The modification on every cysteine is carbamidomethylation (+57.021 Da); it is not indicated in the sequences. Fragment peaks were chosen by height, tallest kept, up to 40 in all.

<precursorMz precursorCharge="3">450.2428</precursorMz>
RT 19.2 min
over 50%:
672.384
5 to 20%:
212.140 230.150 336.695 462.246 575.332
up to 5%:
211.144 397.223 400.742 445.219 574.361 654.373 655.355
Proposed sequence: K(lac)AM(ox)ENIGELKK - speculative, 30%; or IPAGSFSNLDSLK - speculative, 30%
More than one peptide fits the precursor and some of the fragments.
Measured neutral mass: 1347.707 Da
Fragment ions (best match): y5 = 574.361

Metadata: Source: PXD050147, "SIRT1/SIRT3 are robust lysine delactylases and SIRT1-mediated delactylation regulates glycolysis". The sample derives from Homo sapiens. The enzyme used for digestion was trypsin. Mass spectrometer Q Exactive HF, fragmentation HCD.